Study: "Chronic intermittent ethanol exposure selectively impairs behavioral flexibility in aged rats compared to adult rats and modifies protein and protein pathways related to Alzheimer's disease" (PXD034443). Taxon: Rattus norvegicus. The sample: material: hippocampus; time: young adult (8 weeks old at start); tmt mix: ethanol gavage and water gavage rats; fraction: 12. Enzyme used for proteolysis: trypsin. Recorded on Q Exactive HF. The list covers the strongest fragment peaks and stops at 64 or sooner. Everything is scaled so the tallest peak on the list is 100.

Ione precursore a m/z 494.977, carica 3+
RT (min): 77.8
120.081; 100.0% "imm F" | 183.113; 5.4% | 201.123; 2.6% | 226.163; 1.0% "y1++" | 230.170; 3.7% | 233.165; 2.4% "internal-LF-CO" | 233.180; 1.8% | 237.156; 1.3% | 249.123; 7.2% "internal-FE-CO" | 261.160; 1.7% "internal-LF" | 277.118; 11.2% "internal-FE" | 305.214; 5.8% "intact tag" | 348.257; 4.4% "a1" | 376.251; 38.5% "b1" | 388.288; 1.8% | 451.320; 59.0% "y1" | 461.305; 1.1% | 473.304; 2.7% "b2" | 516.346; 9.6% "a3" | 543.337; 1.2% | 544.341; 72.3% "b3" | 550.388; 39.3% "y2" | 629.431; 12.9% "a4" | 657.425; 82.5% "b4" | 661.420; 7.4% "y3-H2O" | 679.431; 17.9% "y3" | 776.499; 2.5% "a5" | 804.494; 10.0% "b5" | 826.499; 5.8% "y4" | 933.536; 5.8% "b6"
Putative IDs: {"(+304.21)-APALFEVK(+304.21)": 0.99}
Calculated mass: 1481.9103 Da; Intensity explained: 96%; Bond coverage: 7 of 7; Protein: Lysosome-associated membrane glycoprotein 1 (Lamp1, P14562); Residues: 22-29; Observed mass: 1481.909 Da; Order not fixed by the main ion series: none